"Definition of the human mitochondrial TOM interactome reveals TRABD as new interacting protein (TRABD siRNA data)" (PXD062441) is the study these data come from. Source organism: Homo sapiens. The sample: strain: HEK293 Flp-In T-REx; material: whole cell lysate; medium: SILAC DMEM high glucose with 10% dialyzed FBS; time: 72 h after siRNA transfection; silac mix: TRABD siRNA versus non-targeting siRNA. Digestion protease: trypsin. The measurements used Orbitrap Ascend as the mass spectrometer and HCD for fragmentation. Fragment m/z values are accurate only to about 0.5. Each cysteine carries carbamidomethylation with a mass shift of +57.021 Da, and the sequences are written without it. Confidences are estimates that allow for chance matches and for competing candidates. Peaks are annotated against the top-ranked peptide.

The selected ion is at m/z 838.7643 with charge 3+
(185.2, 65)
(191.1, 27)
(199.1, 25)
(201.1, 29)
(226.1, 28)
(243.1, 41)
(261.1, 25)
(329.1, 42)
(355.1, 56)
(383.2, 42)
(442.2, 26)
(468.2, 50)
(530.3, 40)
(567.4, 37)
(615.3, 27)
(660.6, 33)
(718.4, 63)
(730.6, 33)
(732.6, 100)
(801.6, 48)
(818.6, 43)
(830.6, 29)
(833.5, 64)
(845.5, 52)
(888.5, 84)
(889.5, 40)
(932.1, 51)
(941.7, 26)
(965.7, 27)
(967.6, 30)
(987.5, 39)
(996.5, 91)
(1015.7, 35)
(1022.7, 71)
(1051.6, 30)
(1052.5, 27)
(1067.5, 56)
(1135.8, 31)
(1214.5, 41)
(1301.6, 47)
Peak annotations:
y1: 185.2
y3: 383.2
y4: 530.3
y6: 718.4
y7: 833.5
y8: 996.5
y9: 1067.5
y10: 1214.5
y11: 1301.6
y16^2: 941.7
y18^2: 1051.6
b9: 987.5
b6-H2O: 615.3
a8: 830.6
First choice: LVSIGYPQELLSFAYDSTFPTR(+10.01)
Probability correct: 99%
Other possibilities: n/a
Mods: a heavy SILAC label on R22
Molecular formula: C111[13C]6H174N22[15N]4O35
Precursor error: -0.3 ppm
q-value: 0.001
Protein's organism: Homo sapiens
Precursor neutral mass: 2513.271 Da